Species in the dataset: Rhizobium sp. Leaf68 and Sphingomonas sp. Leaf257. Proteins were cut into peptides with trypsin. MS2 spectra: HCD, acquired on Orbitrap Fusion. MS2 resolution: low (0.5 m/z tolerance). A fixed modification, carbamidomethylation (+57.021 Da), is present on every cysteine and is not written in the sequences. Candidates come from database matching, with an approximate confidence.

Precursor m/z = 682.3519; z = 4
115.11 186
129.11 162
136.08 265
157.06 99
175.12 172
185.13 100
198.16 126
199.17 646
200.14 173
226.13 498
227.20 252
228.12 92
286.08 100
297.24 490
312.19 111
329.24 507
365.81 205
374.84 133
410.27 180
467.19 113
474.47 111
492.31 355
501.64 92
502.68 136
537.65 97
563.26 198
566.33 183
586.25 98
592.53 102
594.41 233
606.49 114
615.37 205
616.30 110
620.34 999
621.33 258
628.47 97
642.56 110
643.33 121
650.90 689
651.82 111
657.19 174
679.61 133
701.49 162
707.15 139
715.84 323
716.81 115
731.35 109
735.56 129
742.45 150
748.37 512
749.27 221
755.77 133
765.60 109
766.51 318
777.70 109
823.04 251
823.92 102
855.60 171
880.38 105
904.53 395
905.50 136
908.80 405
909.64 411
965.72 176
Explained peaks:
136.08  imm(Y)
175.12  y1
199.17  a2
312.19  y3-NH3
329.24  y3
374.84  y7++
492.31  y4
563.26  y5
615.37  b6-NH3 or b12++
620.34  y6
621.33  y6 M+1
650.90  b13++
748.37  y7
749.27  y7 M+1
855.60  b17++
904.53  y9
905.50  y9 M+1
Best match: IIGSFNHGSMANALPQALGVQGAYPGR
Probability: 0.99
Modifications: none
Molecular formula: C120H188N36O35S
Monoisotopic mass: 2725.3759 Da
Share of listed intensity explained: 43%
Observed mass: 2725.378 Da